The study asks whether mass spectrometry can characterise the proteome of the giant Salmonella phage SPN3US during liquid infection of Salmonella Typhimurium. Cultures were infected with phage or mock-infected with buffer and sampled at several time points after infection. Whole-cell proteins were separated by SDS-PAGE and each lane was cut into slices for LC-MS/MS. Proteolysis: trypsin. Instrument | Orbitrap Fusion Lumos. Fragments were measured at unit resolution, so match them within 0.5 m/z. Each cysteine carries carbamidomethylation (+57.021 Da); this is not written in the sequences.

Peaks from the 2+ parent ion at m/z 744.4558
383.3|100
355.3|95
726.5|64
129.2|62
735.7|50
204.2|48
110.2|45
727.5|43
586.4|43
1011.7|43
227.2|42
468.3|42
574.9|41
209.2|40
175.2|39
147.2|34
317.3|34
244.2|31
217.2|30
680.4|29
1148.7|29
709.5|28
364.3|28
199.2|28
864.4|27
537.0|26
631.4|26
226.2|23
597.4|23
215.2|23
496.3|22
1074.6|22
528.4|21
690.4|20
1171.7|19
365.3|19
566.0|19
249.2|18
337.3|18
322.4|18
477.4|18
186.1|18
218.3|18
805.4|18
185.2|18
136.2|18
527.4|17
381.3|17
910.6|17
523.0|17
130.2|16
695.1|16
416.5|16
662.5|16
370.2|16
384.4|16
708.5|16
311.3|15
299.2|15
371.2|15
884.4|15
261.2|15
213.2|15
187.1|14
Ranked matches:
1. (+26.02)-VTIHTARPGIVIGK (0.65)
Labelled peaks:
y1 147.2
y2 204.2
y3 317.3
y4 416.5
y6 586.4
y9 910.6
y10 1011.7
y11 1148.7
y11^2 574.9
b2 227.2
b4 477.4
b7 805.4
b10^2 537.0
b11 1171.7
y1-H2O 129.2
y2-H2O 186.1
y3-H2O 299.2
b2-H2O 209.2
b6-H2O 631.4
a2 199.2
prec-H2O^2 735.7
H immonium 110.2